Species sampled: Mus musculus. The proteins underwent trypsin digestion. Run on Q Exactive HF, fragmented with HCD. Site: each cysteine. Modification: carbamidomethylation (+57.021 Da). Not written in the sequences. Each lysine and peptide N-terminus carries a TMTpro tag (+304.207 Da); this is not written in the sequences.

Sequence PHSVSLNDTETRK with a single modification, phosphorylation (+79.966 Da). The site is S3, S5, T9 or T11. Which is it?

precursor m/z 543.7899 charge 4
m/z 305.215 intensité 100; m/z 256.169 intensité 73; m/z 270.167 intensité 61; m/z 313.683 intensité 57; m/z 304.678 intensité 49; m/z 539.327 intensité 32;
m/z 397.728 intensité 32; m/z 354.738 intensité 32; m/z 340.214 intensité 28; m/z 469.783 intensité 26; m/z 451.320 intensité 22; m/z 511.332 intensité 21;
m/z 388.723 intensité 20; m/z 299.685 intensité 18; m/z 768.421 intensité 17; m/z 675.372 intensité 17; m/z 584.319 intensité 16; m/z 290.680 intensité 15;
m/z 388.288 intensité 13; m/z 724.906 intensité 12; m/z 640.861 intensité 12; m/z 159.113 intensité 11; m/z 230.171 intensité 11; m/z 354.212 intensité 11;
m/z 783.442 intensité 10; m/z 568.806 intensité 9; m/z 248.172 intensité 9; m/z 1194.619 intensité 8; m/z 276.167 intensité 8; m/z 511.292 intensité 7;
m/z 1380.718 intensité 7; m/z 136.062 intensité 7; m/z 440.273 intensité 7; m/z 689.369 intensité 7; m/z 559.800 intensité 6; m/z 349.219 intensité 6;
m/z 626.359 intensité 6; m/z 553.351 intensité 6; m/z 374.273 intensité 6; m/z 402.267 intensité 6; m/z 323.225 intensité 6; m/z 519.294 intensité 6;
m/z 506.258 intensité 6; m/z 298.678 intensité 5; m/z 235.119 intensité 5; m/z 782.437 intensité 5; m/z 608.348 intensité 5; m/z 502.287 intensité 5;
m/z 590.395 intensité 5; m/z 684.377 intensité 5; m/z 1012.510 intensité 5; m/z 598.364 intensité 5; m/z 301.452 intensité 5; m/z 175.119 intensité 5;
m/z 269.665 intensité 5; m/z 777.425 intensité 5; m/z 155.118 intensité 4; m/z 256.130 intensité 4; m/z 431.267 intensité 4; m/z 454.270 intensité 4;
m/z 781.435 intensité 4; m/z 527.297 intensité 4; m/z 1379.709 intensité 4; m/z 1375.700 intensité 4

Site assignment: S5 (PHSVS[Phospho]LNDTETRK). Putting the modification on S5 matches b3++ at 313.683 and b3 at 626.359; putting it on S3 does not. Modification at S5 explains y5++ at 469.783, y7++ at 584.319 and y8++ at 640.861; modification at T9 does not. Ion(s) y3++ at 354.738, y5++ at 469.783 and y7++ at 584.319: match for S5, no match for T11.

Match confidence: fairly confident, 95%
Assignments: b2++ 270.167, b3-H2O++ 304.678, cleaved tag 305.215, b3++ 313.683, b4-H2O++ 354.212, y3++ 354.738, a1 374.273, b5-H3PO4++ 397.728, b1 402.267, y1 451.320, b6-H3PO4++ 454.270, y5++ 469.783, b7-H3PO4++ 511.292, a2 511.332, parent-H3PO4++++ 519.294, y6++ 527.297, b2 539.327, b8-H3PO4++ 568.806, y7++ 584.319, y2-NH3 590.395, a3 598.364, b3-H2O 608.348, b3 626.359, y8++ 640.861, y9-H3PO4++ 675.372, y10-H3PO4++ 724.906, y11-H3PO4++ 768.421